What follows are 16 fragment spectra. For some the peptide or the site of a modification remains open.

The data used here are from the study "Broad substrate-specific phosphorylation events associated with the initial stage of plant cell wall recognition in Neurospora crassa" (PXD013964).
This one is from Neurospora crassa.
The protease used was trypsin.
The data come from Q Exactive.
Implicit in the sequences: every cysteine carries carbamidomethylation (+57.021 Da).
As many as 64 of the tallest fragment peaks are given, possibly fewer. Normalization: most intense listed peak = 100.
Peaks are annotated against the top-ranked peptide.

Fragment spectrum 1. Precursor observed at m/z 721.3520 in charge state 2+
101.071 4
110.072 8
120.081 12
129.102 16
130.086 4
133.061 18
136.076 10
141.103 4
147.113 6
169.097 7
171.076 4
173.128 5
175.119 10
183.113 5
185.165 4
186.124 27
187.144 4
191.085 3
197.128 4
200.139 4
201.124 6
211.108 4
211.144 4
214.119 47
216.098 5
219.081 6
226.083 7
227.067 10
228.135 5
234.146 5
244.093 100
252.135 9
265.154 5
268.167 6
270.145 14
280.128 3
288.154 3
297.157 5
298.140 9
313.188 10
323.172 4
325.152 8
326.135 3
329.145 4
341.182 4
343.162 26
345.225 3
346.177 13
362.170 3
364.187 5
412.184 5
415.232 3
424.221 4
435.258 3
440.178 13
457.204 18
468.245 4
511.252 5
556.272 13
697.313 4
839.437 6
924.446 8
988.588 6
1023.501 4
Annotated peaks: 129.102 [y1-H2O]; 130.086 [y1-NH3]; 136.076 [immonium Y]; 147.113 [y1]; 173.128 [a2]; 183.113 [b2-H2O]; 201.124 [b2]; 234.146 [y2]; 270.145 [b3-H2O]; 288.154 [b3]; 468.245 [y4]; 697.313 [y6]; 924.446 [y8]; 1023.501 [y9]
Candidate: LSSMVNLNDYASK
Probability: 0.90
Modified residues: none; Precursor mass error: -1.7 ppm; Taxon: Neurospora crassa; Measured neutral mass: 1440.689 Da

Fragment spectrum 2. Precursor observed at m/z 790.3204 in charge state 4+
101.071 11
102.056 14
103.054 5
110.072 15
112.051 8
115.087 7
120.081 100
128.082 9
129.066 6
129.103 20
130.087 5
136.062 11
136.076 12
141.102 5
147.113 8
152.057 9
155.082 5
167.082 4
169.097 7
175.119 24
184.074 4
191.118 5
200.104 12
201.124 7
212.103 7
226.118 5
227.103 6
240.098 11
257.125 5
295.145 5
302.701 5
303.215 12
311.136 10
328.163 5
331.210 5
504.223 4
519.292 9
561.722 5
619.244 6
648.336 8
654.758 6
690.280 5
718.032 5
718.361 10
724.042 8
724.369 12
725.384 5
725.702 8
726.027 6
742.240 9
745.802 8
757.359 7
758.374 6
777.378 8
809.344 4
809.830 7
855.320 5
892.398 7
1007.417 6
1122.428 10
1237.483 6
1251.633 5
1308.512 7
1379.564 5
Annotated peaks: 101.071 [immonium Q]; 102.056 [immonium E]; 120.081 [immonium F]; 136.076 [immonium Y]; 175.119 [y1]; 200.104 [AQ internal]; 257.125 [QQ internal]; 295.145 [FF internal]; 303.215 [y2]; 328.163 [AQQ internal]; 504.223 [y8 2+]; 519.292 [y4]; 561.722 [y9 2+]; 619.244 [y10 2+]; 648.336 [y5]; 654.758 [y11 2+]; 690.280 [y12 2+]; 742.240 [b6]; 745.802 [y13-NH3 2+]; 757.359 [b7-H3PO4]; 777.378 [y6]; 809.344 [y14-H2O 2+]; 809.830 [y14-NH3 2+]; 855.320 [b7]; 892.398 [y7]; 1007.417 [y8]; 1237.483 [y10]; 1308.512 [y11]; 1379.564 [y12]
Candidate: YPS[+79.9663]AENLESSFFAQQAADDDDEESEKR
Probability: 0.80
Lower-ranked matches: Y[+79.9663]PSAENLESSFFAQQAADDDDEESEKR (0.05)
Positional isomers that this scan does not fully resolve.
Taxon: Neurospora crassa; Measured neutral mass: 3157.252 Da

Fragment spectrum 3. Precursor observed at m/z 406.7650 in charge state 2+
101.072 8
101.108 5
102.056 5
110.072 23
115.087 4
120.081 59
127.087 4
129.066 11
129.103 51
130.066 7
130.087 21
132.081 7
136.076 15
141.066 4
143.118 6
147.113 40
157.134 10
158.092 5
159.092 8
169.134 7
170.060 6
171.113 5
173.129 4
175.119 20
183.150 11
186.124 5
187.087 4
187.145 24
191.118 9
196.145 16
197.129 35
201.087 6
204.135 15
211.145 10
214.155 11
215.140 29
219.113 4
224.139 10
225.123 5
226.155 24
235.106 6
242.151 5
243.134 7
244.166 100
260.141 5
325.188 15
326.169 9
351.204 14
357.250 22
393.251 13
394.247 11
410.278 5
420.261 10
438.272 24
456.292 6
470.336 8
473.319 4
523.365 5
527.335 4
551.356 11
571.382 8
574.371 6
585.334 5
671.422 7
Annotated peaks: 101.072 [a1]; 101.108 [immonium K]; 129.103 [y1-H2O]; 130.087 [y1-NH3]; 147.113 [y1]; 214.155 [a2]; 224.139 [b2-H2O]; 225.123 [b2-NH3]; 226.155 [y2-H2O]; 242.151 [b2]; 244.166 [y2]; 325.188 [b3-H2O]; 326.169 [b3-NH3]; 357.250 [y3]; 438.272 [b4-H2O]; 470.336 [y4]; 551.356 [b5-H2O]; 571.382 [y5]
Candidate: QLTLLPK
Probability: 0.99
Modified residues: none; Precursor mass error: -1.6 ppm; Taxon: Neurospora crassa; Measured neutral mass: 811.515 Da

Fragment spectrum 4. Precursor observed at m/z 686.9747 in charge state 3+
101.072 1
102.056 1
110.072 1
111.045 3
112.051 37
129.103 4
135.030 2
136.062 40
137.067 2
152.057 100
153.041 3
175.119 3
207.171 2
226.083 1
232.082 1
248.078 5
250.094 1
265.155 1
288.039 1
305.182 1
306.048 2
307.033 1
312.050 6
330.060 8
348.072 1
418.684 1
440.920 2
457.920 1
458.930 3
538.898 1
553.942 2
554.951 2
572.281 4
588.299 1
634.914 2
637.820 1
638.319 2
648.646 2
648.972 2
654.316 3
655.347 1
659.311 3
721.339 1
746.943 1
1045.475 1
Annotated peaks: 101.072 [immonium Q]; 102.056 [immonium E]; 175.119 [y1]; 265.155 [b4-H3PO4 2+]; 572.281 [y5]; 654.316 [prec-H3PO4 3+]; 659.311 [y6]; 1045.475 [y10]
Candidate: RRFS[+79.9663]GSTAASGNQSPNGER
Probability: 0.50
Lower-ranked matches: RRFSGS[+79.9663]TAASGNQSPNGER (0.15); RRFSGSTAAS[+79.9663]GNQSPNGER (0.10); RRFSGST[+79.9663]AASGNQSPNGER (0.10)
Positional isomers that this scan does not fully resolve.
Taxon: Neurospora crassa; Measured neutral mass: 2057.902 Da

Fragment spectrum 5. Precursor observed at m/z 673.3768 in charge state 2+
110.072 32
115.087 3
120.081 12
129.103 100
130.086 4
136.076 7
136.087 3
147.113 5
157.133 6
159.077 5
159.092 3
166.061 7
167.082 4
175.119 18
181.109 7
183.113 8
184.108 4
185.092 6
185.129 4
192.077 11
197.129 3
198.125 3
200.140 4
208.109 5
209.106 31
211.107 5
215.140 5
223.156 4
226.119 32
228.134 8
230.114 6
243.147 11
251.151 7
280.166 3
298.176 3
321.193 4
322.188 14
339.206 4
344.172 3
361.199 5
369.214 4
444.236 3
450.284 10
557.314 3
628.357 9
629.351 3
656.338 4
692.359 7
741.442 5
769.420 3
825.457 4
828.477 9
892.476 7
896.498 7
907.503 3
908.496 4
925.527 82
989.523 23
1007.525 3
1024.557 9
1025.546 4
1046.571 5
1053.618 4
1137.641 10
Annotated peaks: 110.072 [immonium H]; 120.081 [immonium F]; 175.119 [y1]; 181.109 [a2]; 209.106 [b2]; 322.188 [b3]; 450.284 [y3]; 825.457 [y6]; 896.498 [y7]; 1007.525 [b9-NH3]; 1024.557 [b9]; 1137.641 [y9]
Candidate: AHLQAFIDKFR
Probability: 0.90
Modified residues: none; Precursor mass error: +6.5 ppm; Taxon: Neurospora crassa; Measured neutral mass: 1344.739 Da

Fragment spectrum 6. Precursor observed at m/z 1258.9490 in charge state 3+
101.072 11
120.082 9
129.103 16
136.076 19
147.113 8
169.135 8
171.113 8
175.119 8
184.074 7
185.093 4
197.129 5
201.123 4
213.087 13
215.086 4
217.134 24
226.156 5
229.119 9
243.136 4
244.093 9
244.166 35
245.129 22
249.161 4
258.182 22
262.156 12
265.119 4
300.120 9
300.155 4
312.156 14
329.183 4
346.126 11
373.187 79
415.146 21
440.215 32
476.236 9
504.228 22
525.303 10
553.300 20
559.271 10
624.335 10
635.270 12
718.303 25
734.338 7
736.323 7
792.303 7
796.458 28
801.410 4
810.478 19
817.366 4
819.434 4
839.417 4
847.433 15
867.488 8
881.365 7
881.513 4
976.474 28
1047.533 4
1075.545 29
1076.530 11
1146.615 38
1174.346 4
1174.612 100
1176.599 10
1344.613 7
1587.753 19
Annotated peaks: 101.072 [immonium Q]; 120.082 [immonium F]; 129.103 [y1-H2O]; 136.076 [immonium Y]; 147.113 [y1]; 226.156 [y2-H2O]; 244.166 [y2]; 300.120 [PDS internal]; 300.155 [ELG internal]; 312.156 [PVD internal]; 373.187 [PFQ internal]; 415.146 [PDSD internal]; 440.215 [PVDQ internal]; 504.228 [PFQM internal]; 553.300 [PVDQI internal]; 796.458 [y7]; 819.434 [a7]; 839.417 [b14 2+]; 847.433 [b7]; 867.488 [y8]; 976.474 [b8]; 1075.545 [b9]; 1146.615 [a10]; 1174.612 [b10]
Candidate: YRDELGIEVVPFQMM[+15.9949]TYLPDSDEYAPVDQIPK
Probability: 0.80
Lower-ranked matches: YRDELGIEVVPFQM[+15.9949]MTYLPDSDEYAPVDQIPK (0.10)
Positional isomers that this scan does not fully resolve.
Taxon: Neurospora crassa; Measured neutral mass: 3773.825 Da

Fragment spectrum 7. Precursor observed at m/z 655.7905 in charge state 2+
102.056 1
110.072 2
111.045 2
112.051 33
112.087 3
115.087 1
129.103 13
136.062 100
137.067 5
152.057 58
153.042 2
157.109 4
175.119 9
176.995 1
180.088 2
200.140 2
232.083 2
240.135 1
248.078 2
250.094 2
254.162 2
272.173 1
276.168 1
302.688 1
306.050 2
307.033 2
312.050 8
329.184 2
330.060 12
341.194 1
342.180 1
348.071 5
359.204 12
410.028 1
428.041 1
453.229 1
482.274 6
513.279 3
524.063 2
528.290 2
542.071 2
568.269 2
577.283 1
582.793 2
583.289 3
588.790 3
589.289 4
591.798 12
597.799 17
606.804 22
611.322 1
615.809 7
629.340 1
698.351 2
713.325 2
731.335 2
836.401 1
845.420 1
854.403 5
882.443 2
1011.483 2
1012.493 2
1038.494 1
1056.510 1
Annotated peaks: 102.056 [immonium E]; 112.087 [immonium R-NH3]; 157.109 [y1-H2O]; 175.119 [y1]; 254.162 [b2]; 341.194 [y3-H2O]; 342.180 [y3-NH3]; 359.204 [y3]; 482.274 [b4]; 606.804 [prec-H3PO4 2+]; 611.322 [b5]; 698.351 [b6]; 731.335 [y7-H3PO4]; 854.403 [b8-H3PO4]; 1038.494 [b10-H3PO4]; 1056.510 [y10-H3PO4]
Candidate: RPLDESSS[+79.9663]PSR
Probability: 0.80
Lower-ranked matches: RPLDESS[+79.9663]SPSR (0.15)
Positional isomers that this scan does not fully resolve.
Taxon: Neurospora crassa; Measured neutral mass: 1309.566 Da

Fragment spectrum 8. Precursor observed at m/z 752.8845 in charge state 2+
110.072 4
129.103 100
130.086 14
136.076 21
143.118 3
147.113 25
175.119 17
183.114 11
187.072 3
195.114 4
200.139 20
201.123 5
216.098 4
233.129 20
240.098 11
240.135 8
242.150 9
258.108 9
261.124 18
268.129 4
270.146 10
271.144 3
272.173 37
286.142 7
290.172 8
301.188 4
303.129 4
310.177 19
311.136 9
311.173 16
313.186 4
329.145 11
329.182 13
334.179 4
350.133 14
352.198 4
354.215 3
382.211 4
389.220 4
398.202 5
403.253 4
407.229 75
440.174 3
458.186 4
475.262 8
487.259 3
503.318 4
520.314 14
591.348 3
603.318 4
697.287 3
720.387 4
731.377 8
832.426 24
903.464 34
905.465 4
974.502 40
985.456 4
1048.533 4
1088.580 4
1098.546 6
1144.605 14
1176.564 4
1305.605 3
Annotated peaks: 129.103 [y1-H2O]; 130.086 [y1-NH3]; 136.076 [immonium Y]; 147.113 [y1]; 183.114 [b2-NH3]; 200.139 [b2]; 301.188 [a3]; 310.177 [y2]; 311.136 [EQA-H2O internal]; 311.173 [b3-H2O]; 329.145 [EQA internal]; 329.182 [b3]; 389.220 [y3-H2O]; 407.229 [y3]; 458.186 [EQAE internal]; 520.314 [y4]; 591.348 [y5]; 720.387 [y6]; 985.456 [b9]; 1048.533 [y9]; 1098.546 [b10]
Candidate: AKEQAEQEALPYK
Probability: 0.99
Modified residues: none; Precursor mass error: -1.6 ppm; Taxon: Neurospora crassa; Measured neutral mass: 1503.754 Da

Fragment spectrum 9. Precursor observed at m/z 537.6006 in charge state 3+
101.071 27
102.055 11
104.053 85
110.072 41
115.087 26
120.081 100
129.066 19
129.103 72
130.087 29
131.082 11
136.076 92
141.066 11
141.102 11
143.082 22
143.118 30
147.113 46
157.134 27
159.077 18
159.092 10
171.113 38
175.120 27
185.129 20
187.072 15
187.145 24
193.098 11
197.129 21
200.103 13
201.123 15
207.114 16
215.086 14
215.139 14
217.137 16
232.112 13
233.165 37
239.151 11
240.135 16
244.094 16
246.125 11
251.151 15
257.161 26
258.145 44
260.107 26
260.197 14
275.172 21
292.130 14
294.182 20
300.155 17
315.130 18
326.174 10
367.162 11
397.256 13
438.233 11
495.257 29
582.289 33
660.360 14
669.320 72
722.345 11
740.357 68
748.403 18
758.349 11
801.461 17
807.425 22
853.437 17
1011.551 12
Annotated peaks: 101.071 [a2]; 104.053 [immonium M]; 129.066 [b2]; 129.103 [y1-H2O]; 130.087 [y1-NH3]; 131.082 [AS-CO internal]; 136.076 [immonium Y]; 141.066 [AS-H2O internal]; 147.113 [y1]; 157.134 [IA-CO internal]; 159.077 [AS internal]; 185.129 [IA internal]; 187.072 [AD internal]; 200.103 [AGA internal]; 232.112 [a3]; 244.094 [DAG internal]; 257.161 [y2-H2O]; 258.145 [y2-NH3]; 260.107 [b3]; 275.172 [y2]; 292.130 [YQ internal]; 300.155 [IAD internal]; 315.130 [ADAG internal]; 438.233 [y3]; 495.257 [y4]; 582.289 [y5]; 669.320 [y6]; 722.345 [y7-H2O]; 740.357 [y7]; 758.349 [b9]; 853.437 [y8]
Candidate: AGMIADAGALASSGYQK
Probability: 0.99
Modified residues: none; Precursor mass error: +1.8 ppm; Taxon: Neurospora crassa; Measured neutral mass: 1609.780 Da

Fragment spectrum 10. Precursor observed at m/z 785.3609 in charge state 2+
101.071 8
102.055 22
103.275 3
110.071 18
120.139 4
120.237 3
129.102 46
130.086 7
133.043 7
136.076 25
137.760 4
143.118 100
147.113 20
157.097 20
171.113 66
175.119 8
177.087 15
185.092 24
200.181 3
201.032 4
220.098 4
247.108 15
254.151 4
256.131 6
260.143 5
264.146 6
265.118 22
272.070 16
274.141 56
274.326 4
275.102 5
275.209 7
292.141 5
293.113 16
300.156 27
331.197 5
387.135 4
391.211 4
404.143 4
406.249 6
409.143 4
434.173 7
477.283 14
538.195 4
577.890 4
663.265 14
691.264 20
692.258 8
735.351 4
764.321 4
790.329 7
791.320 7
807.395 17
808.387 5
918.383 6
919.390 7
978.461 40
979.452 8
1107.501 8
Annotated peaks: 102.055 [immonium E]; 129.102 [y1-H2O]; 130.086 [y1-NH3]; 136.076 [immonium Y]; 143.118 [a2]; 147.113 [y1]; 171.113 [b2]; 260.143 [MK internal]; 265.118 [EY-CO internal]; 275.102 [EY-H2O internal]; 275.209 [y2]; 293.113 [EY internal]; 300.156 [b3]; 406.249 [y3]; 477.283 [y4]; 807.395 [y8]; 978.461 [y10]; 1107.501 [y11]
Candidate: GIEYEGNGGSEAMKK
Probability: 0.99
Modified residues: none; Precursor mass error: -4.3 ppm; Taxon: Neurospora crassa; Measured neutral mass: 1568.707 Da

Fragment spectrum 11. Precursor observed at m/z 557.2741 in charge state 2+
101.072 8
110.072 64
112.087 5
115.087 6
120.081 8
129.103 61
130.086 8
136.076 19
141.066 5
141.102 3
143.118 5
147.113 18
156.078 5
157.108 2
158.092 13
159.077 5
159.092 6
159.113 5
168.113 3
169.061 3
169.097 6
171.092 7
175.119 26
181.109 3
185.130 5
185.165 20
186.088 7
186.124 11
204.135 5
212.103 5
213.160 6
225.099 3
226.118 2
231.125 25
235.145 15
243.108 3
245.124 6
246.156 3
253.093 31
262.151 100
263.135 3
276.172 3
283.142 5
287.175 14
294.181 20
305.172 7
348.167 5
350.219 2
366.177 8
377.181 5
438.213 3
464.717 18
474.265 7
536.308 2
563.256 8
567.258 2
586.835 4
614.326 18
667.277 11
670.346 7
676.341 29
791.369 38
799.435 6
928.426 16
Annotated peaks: 110.072 [immonium H]; 112.087 [immonium R-NH3]; 157.108 [y1-H2O]; 158.092 [y1-NH3]; 159.092 [immonium W]; 168.113 [b2-H2O]; 169.097 [b2-NH3]; 175.119 [y1]; 186.124 [b2]; 225.099 [HD-CO internal]; 245.124 [y2-NH3]; 253.093 [HD internal]; 262.151 [y2]; 305.172 [b3-H2O]; 366.177 [HDL internal]; 377.181 [y3]; 438.213 [b4]; 464.717 [y7 2+]; 563.256 [y4]; 676.341 [y5]; 791.369 [y6]; 928.426 [y7]
Candidate: GKHDLWDSR
Probability: 0.99
Modified residues: none; Precursor mass error: -2.4 ppm; Taxon: Neurospora crassa; Measured neutral mass: 1112.534 Da

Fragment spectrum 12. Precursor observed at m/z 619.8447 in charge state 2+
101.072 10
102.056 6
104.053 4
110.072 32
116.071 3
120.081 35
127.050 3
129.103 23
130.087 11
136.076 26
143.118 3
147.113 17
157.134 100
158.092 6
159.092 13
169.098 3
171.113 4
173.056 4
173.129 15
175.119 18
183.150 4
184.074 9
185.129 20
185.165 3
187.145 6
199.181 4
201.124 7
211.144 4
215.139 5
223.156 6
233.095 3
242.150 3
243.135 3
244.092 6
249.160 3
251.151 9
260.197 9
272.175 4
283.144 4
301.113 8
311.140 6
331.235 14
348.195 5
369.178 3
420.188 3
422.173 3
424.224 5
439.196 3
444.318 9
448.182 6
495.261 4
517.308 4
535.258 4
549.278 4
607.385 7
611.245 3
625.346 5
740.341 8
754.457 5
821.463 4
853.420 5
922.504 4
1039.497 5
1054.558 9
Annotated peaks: 101.072 [immonium Q]; 120.081 [immonium F]; 129.103 [y1-H2O]; 130.087 [y1-NH3]; 136.076 [immonium Y]; 143.118 [IG-CO internal]; 147.113 [y1]; 157.134 [a2]; 171.113 [IG internal]; 173.056 [GD internal]; 185.129 [b2]; 242.150 [b3]; 244.092 [DQ internal]; 260.197 [y2]; 283.144 [FY-CO internal]; 301.113 [GDQ internal]; 311.140 [FY internal]; 331.235 [y3]; 348.195 [YLA internal]; 424.224 [FYL internal]; 439.196 [QFY internal]; 444.318 [y4]; 448.182 [GDQF internal]; 495.261 [FYLA internal]; 607.385 [y5]; 754.457 [y6]; 1054.558 [y9]
Candidate: AIGDQFYLALK
Probability: 0.99
Modified residues: none; Precursor mass error: +3.4 ppm; Taxon: Neurospora crassa; Measured neutral mass: 1237.675 Da

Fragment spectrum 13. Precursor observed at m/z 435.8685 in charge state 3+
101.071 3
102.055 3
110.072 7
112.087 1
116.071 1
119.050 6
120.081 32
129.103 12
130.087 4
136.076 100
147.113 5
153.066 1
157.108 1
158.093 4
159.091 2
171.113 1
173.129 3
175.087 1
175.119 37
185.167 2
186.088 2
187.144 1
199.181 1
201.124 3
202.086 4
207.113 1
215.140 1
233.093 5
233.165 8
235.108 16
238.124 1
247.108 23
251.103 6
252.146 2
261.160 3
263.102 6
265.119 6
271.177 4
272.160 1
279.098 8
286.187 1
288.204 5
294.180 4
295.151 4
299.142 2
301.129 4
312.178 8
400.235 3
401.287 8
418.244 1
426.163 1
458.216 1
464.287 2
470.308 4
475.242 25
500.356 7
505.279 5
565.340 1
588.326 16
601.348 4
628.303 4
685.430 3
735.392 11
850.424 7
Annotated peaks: 102.055 [a1]; 110.072 [immonium H]; 112.087 [immonium R-NH3]; 120.081 [immonium F]; 136.076 [immonium Y]; 157.108 [y1-H2O]; 158.093 [y1-NH3]; 175.119 [y1]; 233.165 [FL-CO internal]; 235.108 [DF-CO internal]; 238.124 [y3 2+]; 251.103 [YD-CO internal]; 261.160 [FL internal]; 263.102 [DF internal]; 265.119 [a2]; 279.098 [YD internal]; 295.151 [y2-NH3]; 301.129 [YH internal]; 312.178 [y2]; 426.163 [YDF internal]; 458.216 [y3-NH3]; 475.242 [y3]; 588.326 [y4]; 735.392 [y5]; 850.424 [y6]
Candidate: EYYDFLYHR
Probability: 0.99
Modified residues: none; Precursor mass error: +0.8 ppm; Taxon: Neurospora crassa; Measured neutral mass: 1304.584 Da

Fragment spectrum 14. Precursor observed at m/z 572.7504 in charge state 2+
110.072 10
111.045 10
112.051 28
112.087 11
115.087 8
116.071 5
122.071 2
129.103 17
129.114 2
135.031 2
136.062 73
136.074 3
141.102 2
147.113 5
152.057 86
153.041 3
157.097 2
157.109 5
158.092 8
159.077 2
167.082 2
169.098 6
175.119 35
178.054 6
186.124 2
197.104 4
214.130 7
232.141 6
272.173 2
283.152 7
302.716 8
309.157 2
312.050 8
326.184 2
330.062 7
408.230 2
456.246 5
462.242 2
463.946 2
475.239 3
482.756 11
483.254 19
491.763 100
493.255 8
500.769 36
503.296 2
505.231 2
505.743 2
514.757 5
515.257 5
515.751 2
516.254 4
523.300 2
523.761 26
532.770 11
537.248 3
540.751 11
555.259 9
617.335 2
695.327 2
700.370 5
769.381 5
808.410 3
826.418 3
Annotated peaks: 112.087 [immonium R-NH3]; 129.114 [a1]; 157.109 [y1-H2O]; 158.092 [y1-NH3]; 175.119 [y1]; 197.104 [b2-NH3]; 214.130 [b2]; 283.152 [b3-H3PO4]; 503.296 [y5]; 523.761 [prec-H3PO4 2+]; 540.751 [prec-CH4SO 2+]; 617.335 [y6]; 700.370 [y7-CH4SO]
Candidate: RGS[+79.9663]M[+15.9949]NGSALR
Probability: 0.90
Modified residues: phosphorylation on S3 and oxidation on M4; Precursor mass error: +0.6 ppm; Taxon: Neurospora crassa; Measured neutral mass: 1143.486 Da

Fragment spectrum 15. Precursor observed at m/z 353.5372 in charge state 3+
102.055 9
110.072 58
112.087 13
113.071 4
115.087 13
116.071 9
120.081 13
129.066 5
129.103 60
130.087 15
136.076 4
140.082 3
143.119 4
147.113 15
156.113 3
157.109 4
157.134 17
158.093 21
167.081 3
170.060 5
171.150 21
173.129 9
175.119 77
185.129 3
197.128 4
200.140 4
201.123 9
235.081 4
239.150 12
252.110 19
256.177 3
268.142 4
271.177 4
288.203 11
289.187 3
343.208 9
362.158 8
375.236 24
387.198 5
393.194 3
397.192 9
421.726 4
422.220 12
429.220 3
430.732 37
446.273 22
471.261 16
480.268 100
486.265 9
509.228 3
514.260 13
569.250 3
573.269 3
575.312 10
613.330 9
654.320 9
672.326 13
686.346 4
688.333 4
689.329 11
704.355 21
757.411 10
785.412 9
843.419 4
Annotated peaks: 102.055 [immonium E]; 112.087 [immonium R-NH3]; 157.109 [y1-H2O]; 158.093 [y1-NH3]; 171.150 [a2]; 173.129 [SL-CO internal]; 175.119 [y1]; 201.123 [SL internal]; 256.177 [VR internal]; 271.177 [y2-NH3]; 288.203 [y2]; 375.236 [y3]; 421.726 [y7-H2O 2+]; 422.220 [y7-NH3 2+]; 430.732 [y7 2+]; 446.273 [y4]; 471.261 [y8-H2O 2+]; 480.268 [y8 2+]; 514.260 [VREE internal]; 575.312 [y5]; 613.330 [b5]; 686.346 [y6-H2O]; 704.355 [y6]
Candidate: VVREEASLR
Probability: 0.99
Modified residues: none; Precursor mass error: +1.7 ppm; Taxon: Neurospora crassa; Measured neutral mass: 1057.590 Da

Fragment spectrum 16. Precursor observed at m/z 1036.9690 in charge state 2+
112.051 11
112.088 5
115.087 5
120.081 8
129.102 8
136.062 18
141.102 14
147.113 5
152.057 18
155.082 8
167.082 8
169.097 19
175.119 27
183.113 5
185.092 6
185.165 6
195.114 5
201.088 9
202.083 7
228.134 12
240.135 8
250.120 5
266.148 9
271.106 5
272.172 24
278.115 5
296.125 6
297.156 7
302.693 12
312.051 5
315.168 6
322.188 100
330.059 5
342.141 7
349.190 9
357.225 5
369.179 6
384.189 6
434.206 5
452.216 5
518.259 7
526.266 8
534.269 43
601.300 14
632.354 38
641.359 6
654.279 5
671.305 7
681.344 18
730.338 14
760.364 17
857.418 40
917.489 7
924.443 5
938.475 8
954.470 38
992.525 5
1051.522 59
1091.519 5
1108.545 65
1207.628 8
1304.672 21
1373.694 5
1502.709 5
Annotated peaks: 112.088 [immonium R-NH3]; 120.081 [immonium F]; 155.082 [GP internal]; 175.119 [y1]; 195.114 [PP internal]; 201.088 [AE internal]; 202.083 [NS internal]; 228.134 [b2]; 297.156 [b3-H2O]; 315.168 [b3]; 322.188 [y2]; 349.190 [GPPP internal]; 384.189 [b4-H2O]; 518.259 [PPPPE internal]; 526.266 [y9 2+]; 534.269 [y4]; 671.305 [b7-H3PO4]; 760.364 [y6]; 857.418 [y7]; 924.443 [b10-H3PO4]; 954.470 [y8]; 1051.522 [y9]; 1091.519 [y10-NH3]; 1108.545 [y10]; 1304.672 [y12]; 1373.694 [y13-H3PO4]
Candidate: LNSSAES[+79.9663]PVGPPPPEPDFR
Probability: 0.98
Modified residues: phosphorylation on S7; Precursor mass error: -0.8 ppm; Taxon: Neurospora crassa; Measured neutral mass: 2071.923 Da